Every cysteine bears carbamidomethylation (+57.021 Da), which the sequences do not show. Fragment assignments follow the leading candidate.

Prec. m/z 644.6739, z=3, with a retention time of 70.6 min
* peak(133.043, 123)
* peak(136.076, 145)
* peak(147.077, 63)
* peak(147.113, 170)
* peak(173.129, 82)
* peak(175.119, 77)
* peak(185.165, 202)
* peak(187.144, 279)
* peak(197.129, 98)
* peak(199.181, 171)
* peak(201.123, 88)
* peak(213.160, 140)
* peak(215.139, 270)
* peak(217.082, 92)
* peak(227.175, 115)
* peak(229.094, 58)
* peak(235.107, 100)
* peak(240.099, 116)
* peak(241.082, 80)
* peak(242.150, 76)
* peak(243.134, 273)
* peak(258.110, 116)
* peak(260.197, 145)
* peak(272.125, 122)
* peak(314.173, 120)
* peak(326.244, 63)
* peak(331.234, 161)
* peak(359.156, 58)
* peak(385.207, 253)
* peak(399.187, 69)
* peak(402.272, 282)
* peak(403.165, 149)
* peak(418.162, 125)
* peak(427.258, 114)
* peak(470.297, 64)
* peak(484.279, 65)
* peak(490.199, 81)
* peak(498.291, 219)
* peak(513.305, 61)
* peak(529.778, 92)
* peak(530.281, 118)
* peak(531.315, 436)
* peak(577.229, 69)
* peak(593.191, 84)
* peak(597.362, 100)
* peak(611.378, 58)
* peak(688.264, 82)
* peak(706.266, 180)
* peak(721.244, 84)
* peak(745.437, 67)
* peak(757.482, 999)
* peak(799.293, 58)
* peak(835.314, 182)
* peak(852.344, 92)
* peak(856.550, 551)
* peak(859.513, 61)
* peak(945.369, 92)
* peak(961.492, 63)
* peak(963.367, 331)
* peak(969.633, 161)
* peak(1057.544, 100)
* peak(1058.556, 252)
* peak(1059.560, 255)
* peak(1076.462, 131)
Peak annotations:
y1: 147.113
y2: 260.197
y3: 331.234
y4: 402.272
y5: 531.315
y7: 757.482
y8: 856.550
y9: 969.633
b2: 243.134
b3: 403.165
b4: 490.199
b5: 577.229
b6: 706.266
b7: 835.314
b8: 963.367
b9: 1076.462
y5-H2O: 513.305
b6-H2O: 688.264
b8-H2O: 945.369
a2: 215.139
internal-LV-CO: 185.165
internal-LI-CO: 199.181
internal-LV: 213.160
internal-SE: 217.082
internal-LI: 227.175
internal-EQ-H2O: 240.099
internal-QL: 242.150
internal-EQ: 258.110
internal-EAA: 272.125
internal-IEA: 314.173
internal-LVL: 326.244
internal-IEAA: 385.207
internal-LIEA: 427.258
Imm-C(cam): 133.043
Leading candidate: LECSSEEQLVLIEAALK
Reliability: 99%
Monoisotopic mass: 1930.9921 Da
Precursor mass error: +4.0 ppm
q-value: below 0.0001
Stretches of unproven order: L1-E2

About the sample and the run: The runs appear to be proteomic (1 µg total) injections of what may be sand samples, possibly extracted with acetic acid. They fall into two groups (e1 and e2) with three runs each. The proteins underwent trypsin digestion. Tandem mass spectra were obtained by HCD.